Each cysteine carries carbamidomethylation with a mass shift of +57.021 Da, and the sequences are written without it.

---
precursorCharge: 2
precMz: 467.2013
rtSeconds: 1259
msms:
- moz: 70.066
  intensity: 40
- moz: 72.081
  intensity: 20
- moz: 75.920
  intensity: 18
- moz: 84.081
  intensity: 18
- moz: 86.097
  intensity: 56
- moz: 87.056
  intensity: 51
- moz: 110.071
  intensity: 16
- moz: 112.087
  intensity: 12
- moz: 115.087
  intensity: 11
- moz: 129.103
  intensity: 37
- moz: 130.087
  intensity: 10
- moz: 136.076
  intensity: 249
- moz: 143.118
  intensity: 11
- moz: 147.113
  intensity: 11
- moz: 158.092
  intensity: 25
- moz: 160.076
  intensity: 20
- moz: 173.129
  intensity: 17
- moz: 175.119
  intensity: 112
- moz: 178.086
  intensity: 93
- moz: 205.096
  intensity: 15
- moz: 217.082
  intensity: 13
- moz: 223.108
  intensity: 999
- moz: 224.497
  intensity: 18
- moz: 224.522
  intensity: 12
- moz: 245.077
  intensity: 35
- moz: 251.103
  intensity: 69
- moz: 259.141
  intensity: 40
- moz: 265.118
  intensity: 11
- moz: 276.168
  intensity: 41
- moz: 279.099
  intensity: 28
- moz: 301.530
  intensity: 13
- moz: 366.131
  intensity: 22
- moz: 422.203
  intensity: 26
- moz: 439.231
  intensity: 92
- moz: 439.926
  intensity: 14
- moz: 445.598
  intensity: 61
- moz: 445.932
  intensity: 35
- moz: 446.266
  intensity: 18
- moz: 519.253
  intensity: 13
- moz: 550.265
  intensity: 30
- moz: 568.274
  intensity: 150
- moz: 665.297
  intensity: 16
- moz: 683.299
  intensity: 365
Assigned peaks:
112.09 → immonium R-NH3
136.08 → immonium Y
158.09 → y1-NH3
175.12 → y1
217.08 → internal DE-CO
223.11 → a2
245.08 → internal DE
251.10 → b2
259.14 → y2-NH3
265.12 → internal YT
276.17 → y2
279.10 → internal YD
366.13 → b3
422.20 → y3-NH3
439.23 → y3
550.27 → y4-H2O
568.27 → y4
665.30 → y5-H2O
683.30 → y5
Putative peptide: SYDEYTR
Confidence: firm
Also possible: none close
Modifications: none
Chemical formula: C40H56N10O16
Theoretical neutral mass: 932.3876 Da
Bond coverage: 5 of 6
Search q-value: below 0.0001
Observed mass: 932.388 Da

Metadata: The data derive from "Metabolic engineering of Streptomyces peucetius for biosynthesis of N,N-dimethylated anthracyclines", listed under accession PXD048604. Derived from Streptomyces peucetius subsp. caesius. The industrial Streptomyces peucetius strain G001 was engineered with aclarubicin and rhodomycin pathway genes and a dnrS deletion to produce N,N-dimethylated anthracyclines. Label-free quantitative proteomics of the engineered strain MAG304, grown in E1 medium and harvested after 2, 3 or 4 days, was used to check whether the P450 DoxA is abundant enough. Peptides were generated by digestion with trypsin. Spectra were acquired by HCD fragmentation; the instrument was Q Exactive HF.